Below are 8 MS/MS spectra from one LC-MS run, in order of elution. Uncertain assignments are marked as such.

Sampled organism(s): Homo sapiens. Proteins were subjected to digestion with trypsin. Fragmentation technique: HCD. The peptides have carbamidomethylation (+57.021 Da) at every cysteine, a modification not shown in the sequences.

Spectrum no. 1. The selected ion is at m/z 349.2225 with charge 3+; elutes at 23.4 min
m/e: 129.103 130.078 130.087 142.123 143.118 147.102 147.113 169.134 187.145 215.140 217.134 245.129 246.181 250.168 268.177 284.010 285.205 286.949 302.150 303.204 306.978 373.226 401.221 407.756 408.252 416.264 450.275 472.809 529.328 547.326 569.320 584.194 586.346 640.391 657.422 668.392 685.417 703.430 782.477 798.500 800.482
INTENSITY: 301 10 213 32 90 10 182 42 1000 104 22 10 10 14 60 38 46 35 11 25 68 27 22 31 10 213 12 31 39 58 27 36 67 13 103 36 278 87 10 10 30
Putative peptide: TIKRPFGVK
Certainty: 99%
Close rivals: none
PTMs: none; Calculated monoisotopic mass: 1044.6444 Da; Bond coverage: 8 of 8; Residues the ladder does not order: none
Matched peaks:
147.113 → y1+
246.181 → y2+
303.204 → y3+
450.275 → y4+
547.326 → y5+
703.430 → y6+
416.264 → y7++
472.809 → y8++
215.140 → b2+
800.482 → b7+
129.103 → y1-H2O+
130.087 → y1-NH3+
407.756 → y7-NH3++
782.477 → b7-H2O+
187.145 → a2+
217.134 → internal PF-CO
245.129 → internal PF
285.205 → internal KR
302.150 → internal PFG
401.221 → internal PFGV
529.328 → internal KRPF

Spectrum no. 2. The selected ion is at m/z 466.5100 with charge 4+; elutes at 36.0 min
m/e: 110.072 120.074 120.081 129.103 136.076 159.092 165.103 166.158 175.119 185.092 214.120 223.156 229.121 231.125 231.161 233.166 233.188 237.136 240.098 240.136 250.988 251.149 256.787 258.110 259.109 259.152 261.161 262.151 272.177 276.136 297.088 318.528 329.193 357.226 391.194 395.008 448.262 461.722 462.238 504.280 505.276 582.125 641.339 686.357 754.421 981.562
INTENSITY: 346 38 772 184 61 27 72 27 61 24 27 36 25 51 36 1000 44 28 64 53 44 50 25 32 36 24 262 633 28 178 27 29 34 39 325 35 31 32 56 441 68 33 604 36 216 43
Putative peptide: IFQEKHVNLLHIESR
Certainty: 99%
Close rivals: none
PTMs: none; Calculated monoisotopic mass: 1862.0163 Da; Bond coverage: 8 of 14; Residues the ladder does not order: I1-F2, Q3-V7, N8-L9
Matched peaks:
175.119 → y1+
262.151 → y2+
391.194 → y3+
504.280 → y4+
641.339 → y5+
754.421 → y6+
981.562 → y8+
261.161 → b2+
233.166 → a2+
214.120 → internal VN
223.156 → internal LH-CO
237.136 → internal HV
240.098 → internal QE-H2O
251.149 → internal LH
258.110 → internal QE
276.136 → internal FQ
110.072 → H immonium
120.081 → F immonium

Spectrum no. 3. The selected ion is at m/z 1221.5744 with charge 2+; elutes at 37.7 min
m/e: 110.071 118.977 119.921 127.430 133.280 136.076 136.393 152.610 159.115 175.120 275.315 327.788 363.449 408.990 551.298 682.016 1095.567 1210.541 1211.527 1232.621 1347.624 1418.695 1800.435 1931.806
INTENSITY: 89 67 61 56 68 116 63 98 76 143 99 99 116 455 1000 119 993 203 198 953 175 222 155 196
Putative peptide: VLM[+15.9949]YGSELDADHPGFKDNVYR
Certainty: 90%
Close rivals: none
PTMs: oxidation on M3; Calculated monoisotopic mass: 2441.1322 Da; Bond coverage: 5 of 20; Residues the ladder does not order: V1-D9, A10-D11, P13-D17, N18-Y20
Matched peaks:
175.120 → y1+
551.298 → y4+
1095.567 → y9+
1232.621 → y10+
1418.695 → y12+
1210.541 → b11+
110.071 → H immonium
136.076 → Y immonium

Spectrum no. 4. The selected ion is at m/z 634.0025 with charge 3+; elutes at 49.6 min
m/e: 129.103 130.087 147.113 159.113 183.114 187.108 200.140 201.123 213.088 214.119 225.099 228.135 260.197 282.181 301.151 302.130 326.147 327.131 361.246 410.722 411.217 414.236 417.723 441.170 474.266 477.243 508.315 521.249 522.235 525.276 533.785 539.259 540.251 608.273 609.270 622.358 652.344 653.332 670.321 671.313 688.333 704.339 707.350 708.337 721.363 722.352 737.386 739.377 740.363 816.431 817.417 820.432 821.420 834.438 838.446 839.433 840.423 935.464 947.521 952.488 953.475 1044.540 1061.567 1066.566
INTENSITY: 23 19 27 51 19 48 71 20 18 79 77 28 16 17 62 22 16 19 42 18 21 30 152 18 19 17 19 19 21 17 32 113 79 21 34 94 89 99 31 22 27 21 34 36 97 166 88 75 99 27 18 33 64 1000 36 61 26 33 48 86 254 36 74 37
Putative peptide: SHTN[+0.9840]VLSVNLPDNFTLK
Certainty: 70%
Close rivals: SHTNVLSVN[+0.9840]LPDNFTLK (20%); SHTNVLSVNLPDNFTLK via the M+1 peak (10%)
Matched peaks (top candidate):
147.113 → y1+
260.197 → y2+
361.246 → y3+
508.315 → y4+
622.358 → y5+
737.386 → y6+
834.438 → y7+
417.723 → y7++
947.521 → y8+
474.266 → y8++
1061.567 → y9+
838.446 → y15++
225.099 → b2+
326.147 → b3+
441.170 → b4+
540.251 → b5+
653.332 → b6+
740.363 → b7+
839.433 → b8+
953.475 → b9+
477.243 → b9++
1066.566 → b10+
533.785 → b10++
129.103 → y1-H2O+
130.087 → y1-NH3+
816.431 → y7-H2O+
817.417 → y7-NH3+
1044.540 → y9-NH3+
522.235 → b5-H2O+
722.352 → b7-H2O+
821.420 → b8-H2O+
411.217 → b8-H2O++
935.464 → b9-H2O+
525.276 → b10-NH3++
688.333 → b13-NH3++
159.113 → internal SV-CO
183.114 → internal LS-H2O
187.108 → internal SV
200.140 → internal NL-CO
201.123 → internal LS
213.088 → internal PD
214.119 → internal VN
228.135 → internal NL
301.151 → internal SVN
327.131 → internal PDN
414.236 → internal LSVN

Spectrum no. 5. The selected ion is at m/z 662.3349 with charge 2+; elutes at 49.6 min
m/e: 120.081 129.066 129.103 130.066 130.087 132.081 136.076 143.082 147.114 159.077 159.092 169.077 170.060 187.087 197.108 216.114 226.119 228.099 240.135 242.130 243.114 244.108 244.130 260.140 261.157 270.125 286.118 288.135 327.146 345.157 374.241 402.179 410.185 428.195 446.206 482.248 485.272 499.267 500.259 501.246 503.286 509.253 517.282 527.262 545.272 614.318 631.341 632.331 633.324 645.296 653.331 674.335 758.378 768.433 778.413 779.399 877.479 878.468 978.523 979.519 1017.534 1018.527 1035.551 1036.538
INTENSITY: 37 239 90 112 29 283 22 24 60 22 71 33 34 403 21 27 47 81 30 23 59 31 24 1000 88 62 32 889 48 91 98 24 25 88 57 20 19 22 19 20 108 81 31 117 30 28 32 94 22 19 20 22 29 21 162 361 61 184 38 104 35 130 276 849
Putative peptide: TWGTVFQ[+0.9840]ELNK
Certainty: 99%
Close rivals: none
PTMs: deamidation on Q7; Calculated monoisotopic mass: 1322.6507 Da; Bond coverage: 9 of 10; Residues the ladder does not order: T1-W2
Matched peaks:
147.114 → y1+
261.157 → y2+
374.241 → y3+
503.286 → y4+
632.331 → y5+
779.399 → y6+
878.468 → y7+
979.519 → y8+
1036.538 → y9+
288.135 → b2+
345.157 → b3+
446.206 → b4+
545.272 → b5+
129.103 → y1-H2O+
130.087 → y1-NH3+
244.130 → y2-NH3+
485.272 → y4-H2O+
614.318 → y5-H2O+
1018.527 → y9-H2O+
270.125 → b2-H2O+
327.146 → b3-H2O+
428.195 → b4-H2O+
527.262 → b5-H2O+
674.335 → b6-H2O+
260.140 → a2+
517.282 → a5+
653.331 → p-H2O++
159.077 → internal GT
216.114 → internal WG-CO
244.108 → internal WG
120.081 → F immonium
159.092 → W immonium

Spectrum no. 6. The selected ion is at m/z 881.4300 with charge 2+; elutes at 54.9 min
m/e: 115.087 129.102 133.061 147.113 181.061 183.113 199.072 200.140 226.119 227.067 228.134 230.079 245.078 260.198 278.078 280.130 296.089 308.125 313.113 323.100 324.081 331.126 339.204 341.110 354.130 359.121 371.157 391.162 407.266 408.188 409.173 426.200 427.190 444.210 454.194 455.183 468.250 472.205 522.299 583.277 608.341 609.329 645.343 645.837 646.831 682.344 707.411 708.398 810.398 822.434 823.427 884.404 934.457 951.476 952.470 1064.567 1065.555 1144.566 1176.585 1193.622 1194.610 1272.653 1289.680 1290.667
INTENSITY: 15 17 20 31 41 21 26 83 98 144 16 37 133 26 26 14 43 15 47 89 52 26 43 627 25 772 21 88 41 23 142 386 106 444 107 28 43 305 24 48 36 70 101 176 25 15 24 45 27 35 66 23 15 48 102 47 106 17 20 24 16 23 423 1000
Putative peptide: EDNIPQLEDVSN[+0.9840]FLK
Certainty: 99%
Close rivals: none
PTMs: deamidation on N12; Calculated monoisotopic mass: 1760.8469 Da; Bond coverage: 13 of 14; Residues the ladder does not order: E1-D2
Matched peaks:
147.113 → y1+
260.198 → y2+
407.266 → y3+
522.299 → y4+
609.329 → y5+
708.398 → y6+
823.427 → y7+
952.470 → y8+
1065.555 → y9+
1193.622 → y10+
1290.667 → y11+
645.837 → y11++
245.078 → b2+
359.121 → b3+
472.205 → b4+
810.398 → b7+
129.102 → y1-H2O+
934.457 → y8-H2O+
1176.585 → y10-NH3+
1272.653 → y11-H2O+
227.067 → b2-H2O+
341.110 → b3-H2O+
454.194 → b4-H2O+
455.183 → b4-NH3+
331.126 → a3+
444.210 → a4+
200.140 → internal NI-CO
226.119 → internal PQ
228.134 → internal NI
230.079 → internal DN
339.204 → internal IPQ
468.250 → internal PQLE
583.277 → internal PQLED
682.344 → internal PQLEDV

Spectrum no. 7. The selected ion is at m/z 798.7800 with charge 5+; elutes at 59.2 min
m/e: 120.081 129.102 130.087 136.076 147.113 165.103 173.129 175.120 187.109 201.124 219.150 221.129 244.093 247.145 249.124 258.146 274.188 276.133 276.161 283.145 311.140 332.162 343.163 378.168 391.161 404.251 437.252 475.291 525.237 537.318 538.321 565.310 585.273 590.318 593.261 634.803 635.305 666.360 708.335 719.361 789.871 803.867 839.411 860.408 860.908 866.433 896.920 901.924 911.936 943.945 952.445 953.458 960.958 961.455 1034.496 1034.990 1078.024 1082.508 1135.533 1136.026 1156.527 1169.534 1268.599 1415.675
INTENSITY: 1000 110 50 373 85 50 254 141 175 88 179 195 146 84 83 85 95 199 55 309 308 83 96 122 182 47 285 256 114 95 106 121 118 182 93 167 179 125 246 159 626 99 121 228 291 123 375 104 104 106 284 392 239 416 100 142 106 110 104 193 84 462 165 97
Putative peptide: [+43.0058]-AFDPKTTCLQECLITTFQEAYFVSESFEEAKEK
Certainty: 90%
Close rivals: none
PTMs: carbamylation on the N-terminus; Calculated monoisotopic mass: 3988.8387 Da; Bond coverage: 8 of 32; Residues the ladder does not order: A1-I14, E19-E29
Matched peaks:
147.113 → y1+
276.161 → y2+
404.251 → y3+
475.291 → y4+
896.920 → y15++
960.958 → y16++
1034.496 → y17++
1135.533 → y19++
860.908 → b14++
129.102 → y1-H2O+
130.087 → y1-NH3+
258.146 → y2-H2O+
952.445 → y16-NH3++
585.273 → b5-NH3+
953.458 → b16-NH3++
120.081 → F immonium
136.076 → Y immonium
961.455 → y16++ isotope
1034.990 → y17++ isotope
1136.026 → y19++ isotope

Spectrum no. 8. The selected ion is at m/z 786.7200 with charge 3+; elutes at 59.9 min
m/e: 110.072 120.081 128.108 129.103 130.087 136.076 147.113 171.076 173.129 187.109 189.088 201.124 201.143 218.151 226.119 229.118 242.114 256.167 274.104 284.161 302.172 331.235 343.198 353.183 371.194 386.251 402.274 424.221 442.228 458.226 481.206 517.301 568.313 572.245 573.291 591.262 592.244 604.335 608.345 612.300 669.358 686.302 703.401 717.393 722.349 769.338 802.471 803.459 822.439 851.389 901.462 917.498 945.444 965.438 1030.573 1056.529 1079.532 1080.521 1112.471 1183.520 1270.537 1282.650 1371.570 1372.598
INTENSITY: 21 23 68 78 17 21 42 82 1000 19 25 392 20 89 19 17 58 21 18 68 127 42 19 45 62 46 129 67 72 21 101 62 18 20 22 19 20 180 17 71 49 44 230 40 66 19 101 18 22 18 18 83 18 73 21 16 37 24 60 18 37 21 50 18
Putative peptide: SITSAMN[+0.9840]ELQHDLDVVSDALAK
Certainty: 55%
Close rivals: SITSAMNELQ[+0.9840]HDLDVVSDALAK (40%)
Matched peaks (top candidate):
147.113 → y1+
218.151 → y2+
331.235 → y3+
402.274 → y4+
517.301 → y5+
604.335 → y6+
703.401 → y7+
802.471 → y8+
917.498 → y9+
1030.573 → y10+
1079.532 → y20++
201.124 → b2+
302.172 → b3+
129.103 → y1-H2O+
130.087 → y1-NH3+
343.198 → y7-H2O++
284.161 → b3-H2O+
371.194 → b4-H2O+
442.228 → b5-H2O+
173.129 → a2+
171.076 → internal TS-H2O
187.109 → internal VS
189.088 → internal TS
229.118 → internal DL
256.167 → internal ALA
274.104 → internal SDA
481.206 → internal HDLD
110.072 → H immonium